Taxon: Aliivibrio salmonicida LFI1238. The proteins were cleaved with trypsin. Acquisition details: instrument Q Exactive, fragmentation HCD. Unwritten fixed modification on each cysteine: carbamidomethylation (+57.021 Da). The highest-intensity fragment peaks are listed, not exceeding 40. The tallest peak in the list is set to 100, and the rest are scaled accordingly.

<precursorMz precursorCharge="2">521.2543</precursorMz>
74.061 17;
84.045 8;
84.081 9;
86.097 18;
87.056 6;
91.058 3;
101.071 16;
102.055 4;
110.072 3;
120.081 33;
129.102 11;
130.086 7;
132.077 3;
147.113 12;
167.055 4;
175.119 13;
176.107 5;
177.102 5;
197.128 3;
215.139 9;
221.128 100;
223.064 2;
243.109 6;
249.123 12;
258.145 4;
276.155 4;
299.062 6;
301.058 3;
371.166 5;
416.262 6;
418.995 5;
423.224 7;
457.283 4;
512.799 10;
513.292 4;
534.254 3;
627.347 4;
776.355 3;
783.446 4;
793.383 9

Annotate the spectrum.
- 221.128: a(2)
- 120.081: immonium F
- 74.061: a(1)
- 101.071: immonium Q
- 147.113: y(1)
- 249.123: b(2)
- 129.102: y(1)-H2O
- 793.383: y(6)
- 84.081: immonium K-NH3
- 84.045: immonium E-H2O
- 130.086: y(1)-NH3
- 423.224: y(3)
- 243.109: int(NQ)
- 87.056: immonium N
- 371.166: int(NQQ)
- 258.145: y(2)-H2O
- 276.155: y(2)
- 102.055: immonium E
- 776.355: y(6)-NH3
- 534.254: y(4)-NH3

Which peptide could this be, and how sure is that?
TFNQQFEK
Confidence in the match: 0.99

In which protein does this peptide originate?
Bifunctional purine biosynthesis protein PurH (purH, B6ENA8), residues 216 to 223.

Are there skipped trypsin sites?
There are none.

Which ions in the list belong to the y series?
y1, y2, y3 and y6.